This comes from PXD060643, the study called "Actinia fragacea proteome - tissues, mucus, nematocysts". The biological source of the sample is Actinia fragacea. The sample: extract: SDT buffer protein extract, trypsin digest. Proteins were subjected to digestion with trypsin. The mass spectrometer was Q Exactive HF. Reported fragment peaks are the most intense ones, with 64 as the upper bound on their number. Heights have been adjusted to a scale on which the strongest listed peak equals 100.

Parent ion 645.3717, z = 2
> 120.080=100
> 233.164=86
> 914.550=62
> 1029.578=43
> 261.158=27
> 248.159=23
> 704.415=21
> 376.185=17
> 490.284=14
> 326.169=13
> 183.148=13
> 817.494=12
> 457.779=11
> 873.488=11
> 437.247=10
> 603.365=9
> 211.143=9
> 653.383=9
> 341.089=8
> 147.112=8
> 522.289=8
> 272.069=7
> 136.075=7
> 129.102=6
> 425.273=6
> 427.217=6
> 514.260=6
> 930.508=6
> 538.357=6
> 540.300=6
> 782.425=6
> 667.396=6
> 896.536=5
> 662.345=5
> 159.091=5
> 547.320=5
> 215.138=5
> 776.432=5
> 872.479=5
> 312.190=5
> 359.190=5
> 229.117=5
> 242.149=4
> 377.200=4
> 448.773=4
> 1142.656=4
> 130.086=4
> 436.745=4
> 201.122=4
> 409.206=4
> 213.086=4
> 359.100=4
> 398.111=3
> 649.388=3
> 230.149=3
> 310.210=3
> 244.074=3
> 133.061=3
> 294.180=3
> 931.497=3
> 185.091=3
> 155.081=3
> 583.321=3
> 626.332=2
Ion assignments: 120.080 -> Imm-F, 233.164 -> a2, 914.550 -> y8, 1029.578 -> y9, 261.158 -> b2, 248.159 -> y2, 704.415 -> y6, 376.185 -> b3, 490.284 -> y4, 326.169 -> LDP internal, 183.148 -> PL-CO internal, 817.494 -> y7, 457.779 -> y8++, 603.365 -> y5, 211.143 -> PL internal, 147.112 -> y1, 129.102 -> y1-H2O, 425.273 -> PLTL internal, 427.217 -> DPLT internal, 538.357 -> PLTLL internal, 667.396 -> PLTLLE internal, 896.536 -> y8-H2O, 215.138 -> LT internal, 312.190 -> PLT internal, 359.190 -> y3-H2O, 229.117 -> LD internal, 377.200 -> y3, 448.773 -> y8-H2O++, 1142.656 -> y10, 130.086 -> y1-NH3, 201.122 -> LD-CO internal, 213.086 -> DP internal, 230.149 -> y2-H2O, 294.180 -> PLT-H2O internal, 185.091 -> DP-CO internal
Peptide call: FLDPLTLLETK
Match probability: 99%
Mods: none; Elemental formula: C61H100N12O18; Calculated mass: 1288.7279 Da; Precursor mass error: +0.8 ppm; Backbone bonds with an ion: 10 of 10; From protein: Endophilin-A3-like (LOC116296801, A0A6P8HZC3); Precursor neutral mass: 1288.729 Da